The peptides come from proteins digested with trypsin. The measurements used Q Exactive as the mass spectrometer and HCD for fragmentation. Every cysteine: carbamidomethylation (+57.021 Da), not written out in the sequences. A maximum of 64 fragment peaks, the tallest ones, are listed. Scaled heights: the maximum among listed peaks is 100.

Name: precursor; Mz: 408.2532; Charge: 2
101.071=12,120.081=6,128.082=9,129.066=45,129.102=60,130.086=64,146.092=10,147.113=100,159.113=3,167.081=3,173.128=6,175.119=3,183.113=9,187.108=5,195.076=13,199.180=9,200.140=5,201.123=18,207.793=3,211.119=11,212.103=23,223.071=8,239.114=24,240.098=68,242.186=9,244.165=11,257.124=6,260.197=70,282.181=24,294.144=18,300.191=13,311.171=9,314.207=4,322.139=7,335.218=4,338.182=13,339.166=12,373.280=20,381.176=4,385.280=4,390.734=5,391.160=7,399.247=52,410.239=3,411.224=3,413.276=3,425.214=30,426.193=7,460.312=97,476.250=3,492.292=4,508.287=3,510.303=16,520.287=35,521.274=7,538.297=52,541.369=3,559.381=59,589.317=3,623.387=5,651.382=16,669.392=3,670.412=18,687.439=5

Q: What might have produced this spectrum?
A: QQVSLLK [99%]

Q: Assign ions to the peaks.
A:
y1: 147.113
y4: 460.312
y2: 260.197
b2-NH3: 240.098
y1-NH3: 130.086
y1-H2O: 129.102
y5: 559.381
b5-H2O: 538.297
precursor-H2O^2: 399.247
b4-H2O: 425.214
b2-H2O: 239.114
VSL-H2O internal: 282.181
y3: 373.280
y6-NH3: 670.412
SL internal: 201.123
b6-H2O: 651.382
b3-H2O: 338.182
VSL internal: 300.191
a1: 101.071
b3-NH3: 339.166
y2-H2O: 242.186
SL-H2O internal: 183.113
b4-NH3: 426.193
SL-CO internal: 173.128
b2: 257.124
y6: 687.439
VS internal: 187.108
SLL internal: 314.207
y6-H2O^2: 335.218
y5-H2O: 541.369
VSLL internal: 413.276
b6: 669.392
VS-CO internal: 159.113

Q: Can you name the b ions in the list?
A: b2 and b6.